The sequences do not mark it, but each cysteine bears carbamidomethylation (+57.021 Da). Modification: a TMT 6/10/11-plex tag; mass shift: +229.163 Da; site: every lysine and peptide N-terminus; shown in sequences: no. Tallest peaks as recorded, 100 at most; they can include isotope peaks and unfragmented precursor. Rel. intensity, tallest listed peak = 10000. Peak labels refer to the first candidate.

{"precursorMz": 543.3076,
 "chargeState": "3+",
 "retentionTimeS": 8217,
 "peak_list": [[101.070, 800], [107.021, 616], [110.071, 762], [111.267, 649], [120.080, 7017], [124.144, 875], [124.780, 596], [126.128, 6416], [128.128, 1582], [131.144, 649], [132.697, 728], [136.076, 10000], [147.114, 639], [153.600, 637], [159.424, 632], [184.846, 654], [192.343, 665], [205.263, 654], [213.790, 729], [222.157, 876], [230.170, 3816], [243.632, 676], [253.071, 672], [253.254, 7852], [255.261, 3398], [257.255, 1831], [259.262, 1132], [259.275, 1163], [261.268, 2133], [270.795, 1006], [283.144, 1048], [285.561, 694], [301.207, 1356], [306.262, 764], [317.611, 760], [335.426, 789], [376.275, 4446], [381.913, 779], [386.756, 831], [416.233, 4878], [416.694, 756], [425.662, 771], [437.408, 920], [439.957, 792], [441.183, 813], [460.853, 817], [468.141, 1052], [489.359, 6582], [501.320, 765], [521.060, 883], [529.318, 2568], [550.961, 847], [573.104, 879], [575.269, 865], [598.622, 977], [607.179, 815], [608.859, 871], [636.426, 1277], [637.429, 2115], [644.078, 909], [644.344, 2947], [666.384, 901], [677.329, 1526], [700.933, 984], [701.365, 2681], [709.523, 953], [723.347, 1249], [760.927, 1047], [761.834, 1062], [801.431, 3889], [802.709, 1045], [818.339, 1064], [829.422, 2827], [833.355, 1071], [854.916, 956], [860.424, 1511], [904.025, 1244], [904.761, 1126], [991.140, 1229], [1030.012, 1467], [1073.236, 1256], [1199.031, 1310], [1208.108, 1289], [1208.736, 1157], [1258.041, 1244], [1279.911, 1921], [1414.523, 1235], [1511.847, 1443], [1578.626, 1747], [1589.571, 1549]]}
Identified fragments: 136.076 imm(Y) | 120.080 imm(F) | 489.359 y2+ | 126.128 reporter ion | 416.233 b2+ | 376.275 y1+ | 801.431 a6+ | 230.170 tag ion | 644.344 b4+ | 829.422 b6+ | 701.365 b5+ | 529.318 b3+ | 128.128 reporter ion | 301.207 b1+ | 636.426 y3+ | 101.070 imm(Q) | 501.320 a3+ | 131.144 reporter ion
Candidates, best first: {"ADLN[Deamidated]GQYFLK": 0.99}
PTMs: deamidation on N4 | Theoretical neutral mass: 1626.9023 Da | Precursor mass error: -0.8 ppm | Share of listed intensity explained: 44% | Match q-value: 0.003

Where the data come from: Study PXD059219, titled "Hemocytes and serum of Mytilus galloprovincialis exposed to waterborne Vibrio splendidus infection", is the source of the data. The sample was prepared from Mytilus galloprovincialis. The sample: run type: fraction series; material: hemocytes; tmt mix: 5 control and 5 Vibrio splendidus infected pools; fraction: high pH fraction 5. Protein cleavage by trypsin. The peptides were measured on LTQ Orbitrap Elite.